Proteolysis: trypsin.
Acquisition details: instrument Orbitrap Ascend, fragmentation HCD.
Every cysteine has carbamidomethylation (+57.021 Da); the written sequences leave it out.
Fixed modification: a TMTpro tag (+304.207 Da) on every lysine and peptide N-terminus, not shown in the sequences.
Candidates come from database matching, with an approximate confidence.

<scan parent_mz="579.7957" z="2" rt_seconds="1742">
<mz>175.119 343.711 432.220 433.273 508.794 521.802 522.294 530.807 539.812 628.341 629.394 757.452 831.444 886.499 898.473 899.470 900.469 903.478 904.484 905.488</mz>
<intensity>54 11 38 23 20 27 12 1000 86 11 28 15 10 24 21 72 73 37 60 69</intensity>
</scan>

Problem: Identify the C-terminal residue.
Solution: Arginine, i.e. R.

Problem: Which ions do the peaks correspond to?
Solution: {"precursor-H3PO4++": 530.807, "y1": 175.119, "y4": 432.220, "b3-H3PO4": 629.394, "b6-H3PO4": 886.499, "b1": 433.273, "b5-H3PO4": 757.452, "y6-H3PO4": 628.341}

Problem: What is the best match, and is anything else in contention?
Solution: QLT(+79.97)GAER
Probability correct: 0.99
Alternative assignments: none close

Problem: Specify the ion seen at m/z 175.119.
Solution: That peak, m/z 175.119, is y1: the last residue (R), charge 1+.

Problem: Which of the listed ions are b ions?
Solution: b1.

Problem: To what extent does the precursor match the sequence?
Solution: Against the calculated m/z of 579.7956, the error is +0.2 ppm.

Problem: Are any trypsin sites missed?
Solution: None were missed.